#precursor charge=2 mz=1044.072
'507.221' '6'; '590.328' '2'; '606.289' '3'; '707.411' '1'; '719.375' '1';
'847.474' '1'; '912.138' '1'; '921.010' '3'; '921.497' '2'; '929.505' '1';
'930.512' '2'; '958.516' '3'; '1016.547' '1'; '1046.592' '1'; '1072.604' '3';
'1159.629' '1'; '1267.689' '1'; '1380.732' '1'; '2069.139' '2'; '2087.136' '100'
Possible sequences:
- FVFTLVGGHISPLLVAC(cam)EK (very strong)
Mods: carbamidomethylation on C17
Chemical formula: C98H155N23O25S
Theoretical neutral mass: 2086.1285 Da
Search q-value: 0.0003
Protein match: 2-hydroxyacyl-CoA lyase 2 (Ilvbl, Q8BU33)
Stretches of unproven order: F1-V2, T4-V6, G7-H9, P12-L13, A16-K19
Peak labels: 507.221 y4+, 590.328 b5-H2O+, 606.289 y5+, 707.411 b6+, 719.375 y6+, 847.474 y16++, 921.010 y17++, 929.505 y8+, 958.516 b9+, 1016.547 y9+, 1380.732 y13+, 2087.136 precursor+

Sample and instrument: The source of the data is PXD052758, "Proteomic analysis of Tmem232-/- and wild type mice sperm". The sample comes from Mus musculus. Conditions of this sample: material: sperm from caudal epididymis; time: 8 weeks old; multiplexed genotypes: Tmem232 knockout and wild type. Enzyme used for proteolysis: trypsin. The data come from timsTOF Pro. Charge deconvolution was applied to those fragments whose charge was readable.